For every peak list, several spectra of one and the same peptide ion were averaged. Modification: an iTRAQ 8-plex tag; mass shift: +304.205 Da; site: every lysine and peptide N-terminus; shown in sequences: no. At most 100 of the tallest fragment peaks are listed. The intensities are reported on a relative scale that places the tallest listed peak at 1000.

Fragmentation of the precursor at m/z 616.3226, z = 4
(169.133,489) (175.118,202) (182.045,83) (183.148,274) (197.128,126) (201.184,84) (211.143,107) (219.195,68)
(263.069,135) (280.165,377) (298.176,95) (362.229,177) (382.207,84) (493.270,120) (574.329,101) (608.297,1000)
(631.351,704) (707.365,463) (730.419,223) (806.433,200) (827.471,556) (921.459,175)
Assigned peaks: 608.297 = b(3) | 631.351 = y(7) | 827.471 = y(9) | 169.133 = internal VP-CO | 707.365 = b(4) | 280.165 = internal PLS-H2O | 183.148 = internal PL-CO | 730.419 = y(8) | 175.118 = y(1) | 806.433 = b(5) | 362.229 = b(1) | 921.459 = b(6) | 263.069 = internal DM[Oxidation] | 197.128 = internal VP | 493.270 = b(2) | 211.143 = internal PL | 574.329 = y(6) | 298.176 = internal PLS | 382.207 = internal GNPL
Proposed sequence: GMDVVDM[Oxidation]GNPLSVPVGGATLGR, confident
Monoisotopic mass: 2461.2612 Da
Cleavages seen: 11 of 21

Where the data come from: The sample was obtained from Arabidopsis thaliana. Ions fragmented via HCD.